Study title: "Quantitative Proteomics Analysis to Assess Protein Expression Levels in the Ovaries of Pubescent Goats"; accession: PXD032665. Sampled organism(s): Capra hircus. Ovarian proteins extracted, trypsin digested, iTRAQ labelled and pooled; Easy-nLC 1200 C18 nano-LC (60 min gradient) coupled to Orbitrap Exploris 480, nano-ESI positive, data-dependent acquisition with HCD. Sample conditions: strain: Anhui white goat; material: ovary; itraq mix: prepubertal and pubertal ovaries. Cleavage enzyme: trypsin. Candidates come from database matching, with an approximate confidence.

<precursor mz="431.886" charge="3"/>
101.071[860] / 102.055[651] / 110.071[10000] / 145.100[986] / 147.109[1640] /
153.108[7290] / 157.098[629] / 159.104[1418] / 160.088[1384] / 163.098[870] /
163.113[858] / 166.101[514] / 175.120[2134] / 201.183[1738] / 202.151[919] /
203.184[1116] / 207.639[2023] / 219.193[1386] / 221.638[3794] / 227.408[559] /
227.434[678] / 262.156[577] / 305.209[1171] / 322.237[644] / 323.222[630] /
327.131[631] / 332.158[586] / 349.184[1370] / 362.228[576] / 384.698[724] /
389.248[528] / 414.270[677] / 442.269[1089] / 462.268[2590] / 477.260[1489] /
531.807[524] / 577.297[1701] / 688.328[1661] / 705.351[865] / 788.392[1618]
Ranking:
- [+304.2054]-HM[+15.9949]QDLSSR (prob. 99%)
Modified residues: an iTRAQ 8-plex tag on the N-terminus and oxidation on M2 | Calculated mass: 1292.6450 Da | Explained intensity: 48% | Bond coverage: 7 of 7 | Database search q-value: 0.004 | Measured neutral mass: 1292.636 Da | Order not shown by the fragments: none
Assignments:
  175.120 y_1 +R
  262.156 y_2 +S
  349.184 y_3 +S
  462.268 y_4 +L
  577.297 y_5 +D
  705.351 y_6 +Q
  442.269 b_1 +[+304.2054]-H
  221.638 b_1²⁺
  332.158 y_3-NH3
  688.328 y_6-NH3
  788.392 y_7-CH4SO
  414.270 a_1
  101.071 imm Q
  110.071 imm H